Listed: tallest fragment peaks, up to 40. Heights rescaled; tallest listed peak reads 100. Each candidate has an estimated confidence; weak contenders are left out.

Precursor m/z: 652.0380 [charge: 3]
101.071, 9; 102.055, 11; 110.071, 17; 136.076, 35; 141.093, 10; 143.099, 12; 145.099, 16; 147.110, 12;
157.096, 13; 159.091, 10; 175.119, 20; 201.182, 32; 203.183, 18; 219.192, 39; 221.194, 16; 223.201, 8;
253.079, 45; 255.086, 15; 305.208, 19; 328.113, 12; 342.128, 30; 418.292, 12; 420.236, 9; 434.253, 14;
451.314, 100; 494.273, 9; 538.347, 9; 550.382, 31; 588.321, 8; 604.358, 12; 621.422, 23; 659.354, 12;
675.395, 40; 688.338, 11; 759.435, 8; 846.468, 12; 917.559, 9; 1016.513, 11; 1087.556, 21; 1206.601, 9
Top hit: [iTRAQ8plex]-ELGAPEDAFVAVK[iTRAQ8plex]
Est. probability: 0.99
Mods: an iTRAQ 8-plex tag on the N-terminus and an iTRAQ 8-plex tag on K13
Molecular formula: C75[13C]14H144N20[15N]2O26
Calculated mass: 1953.1033 Da
Error: -5.7 ppm
Share of listed intensity explained: 39%
Backbone bonds with an ion: 8 of 12
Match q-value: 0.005
Measured neutral mass: 1953.092 Da
Order not shown by the fragments: L2-G3, P5-D7, F9-V10
Ions assigned: 102.055 (immonium E); 342.128 (int PED); 434.253 (b1); 451.314 (y1); 550.382 (y2); 604.358 (b3); 621.422 (y3); 675.395 (b4); 1016.513 (b7); 1087.556 (b8)

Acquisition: Taxonomy: Penaeus vannamei. The sample: material: hepatopancreas; treatment: white spot syndrome virus infection; time: 12 h post infection. Digestion protease: trypsin. Instrument of acquisition: Q Exactive HF.